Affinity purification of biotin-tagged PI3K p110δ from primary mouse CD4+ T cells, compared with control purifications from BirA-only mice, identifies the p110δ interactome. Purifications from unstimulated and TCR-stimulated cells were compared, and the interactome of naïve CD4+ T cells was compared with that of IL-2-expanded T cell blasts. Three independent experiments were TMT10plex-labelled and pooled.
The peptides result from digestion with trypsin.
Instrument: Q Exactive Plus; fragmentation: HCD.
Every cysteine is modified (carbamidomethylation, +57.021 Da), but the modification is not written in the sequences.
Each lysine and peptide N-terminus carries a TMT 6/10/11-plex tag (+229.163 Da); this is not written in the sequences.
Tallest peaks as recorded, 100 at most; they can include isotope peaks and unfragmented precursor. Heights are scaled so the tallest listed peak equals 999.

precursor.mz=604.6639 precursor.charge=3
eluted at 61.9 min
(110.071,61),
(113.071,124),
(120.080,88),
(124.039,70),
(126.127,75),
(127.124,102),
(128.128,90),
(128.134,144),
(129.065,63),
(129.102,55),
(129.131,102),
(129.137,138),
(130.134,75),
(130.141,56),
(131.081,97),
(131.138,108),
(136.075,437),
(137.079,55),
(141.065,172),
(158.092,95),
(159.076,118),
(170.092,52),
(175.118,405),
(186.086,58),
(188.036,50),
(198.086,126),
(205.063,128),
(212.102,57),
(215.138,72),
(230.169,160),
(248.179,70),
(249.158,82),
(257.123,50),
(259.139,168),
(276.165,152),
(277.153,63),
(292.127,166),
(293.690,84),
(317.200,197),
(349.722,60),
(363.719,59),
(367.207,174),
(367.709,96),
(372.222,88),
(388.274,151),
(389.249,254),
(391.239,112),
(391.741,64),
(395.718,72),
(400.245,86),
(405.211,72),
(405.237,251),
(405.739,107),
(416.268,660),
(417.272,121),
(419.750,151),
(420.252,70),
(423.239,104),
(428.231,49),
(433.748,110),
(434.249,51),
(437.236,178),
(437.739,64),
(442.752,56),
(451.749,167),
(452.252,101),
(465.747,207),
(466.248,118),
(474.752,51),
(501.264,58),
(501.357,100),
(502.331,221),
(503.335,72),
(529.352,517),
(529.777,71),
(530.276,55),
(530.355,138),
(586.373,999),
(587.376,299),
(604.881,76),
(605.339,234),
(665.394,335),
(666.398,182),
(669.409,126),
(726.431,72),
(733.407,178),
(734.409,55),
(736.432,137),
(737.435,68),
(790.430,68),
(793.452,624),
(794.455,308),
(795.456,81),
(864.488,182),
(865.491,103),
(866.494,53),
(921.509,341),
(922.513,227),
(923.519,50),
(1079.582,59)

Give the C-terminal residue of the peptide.
That is arginine (R).

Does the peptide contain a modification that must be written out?
Yes, as follows: oxidation on M5.

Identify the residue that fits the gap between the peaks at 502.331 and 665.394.
Here the gap is 163.063, a match for tyrosine (Y) with its residue mass of 163.063.

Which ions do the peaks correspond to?
175.118 → y1 +R
276.165 → y2 +T
389.249 → y3 +L
502.331 → y4 +I
665.394 → y5 +Y
736.432 → y6 +A
793.452 → y7 +G
864.488 → y8 +A
921.509 → y9 +G
1079.582 → y11 +GT
317.200 → b1 +S
416.268 → b2 +V
529.352 → b3 +I
586.373 → b4 +G
733.407 → b5 +M[Oxidation]
790.430 → b6 +G
158.092 → y1-NH3
259.139 → y2-NH3
372.222 → y3-NH3
669.409 → b5-CH4SO
726.431 → b6-CH4SO
388.274 → a2
501.357 → a3
129.065 → GA internal
131.081 → GT-CO internal
141.065 → GT-H2O internal
159.076 → GT internal
186.086 → GAG internal
205.063 → GM[Oxidation] internal
215.138 → LT internal
249.158 → YI-CO internal
257.123 → GAGA internal
277.153 → YI internal
292.127 → GAY internal
405.211 → GAYI internal
136.075 → immonium Y
230.169 → cleaved tag
126.127 → tag reporter
127.124 → tag reporter
128.128 → tag reporter
128.134 → tag reporter
129.131 → tag reporter
129.137 → tag reporter
130.134 → tag reporter
130.141 → tag reporter
131.138 → tag reporter
137.079 → immonium Y M+1
417.272 → b2 M+1
503.335 → y4 M+1
530.355 → b3 M+1
587.376 → b4 M+1
666.398 → y5 M+1
734.409 → b5 M+1
737.435 → y6 M+1
794.455 → y7 M+1
795.456 → y7 M+2
865.491 → y8 M+1
866.494 → y8 M+2
922.513 → y9 M+1
923.519 → y9 M+2

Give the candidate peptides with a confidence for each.
1. SVIGM[Oxidation]GTGAGAYILTR: 0.99

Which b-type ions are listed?
b1, b2, b3, b4, b5 and b6.

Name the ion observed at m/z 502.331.
Identity of m/z 502.331: y4 - the last 4 residues (ILTR), charge 1+.

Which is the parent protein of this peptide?
Protein NDRG1 (Ndrg1, Q62433), residues 133 to 148.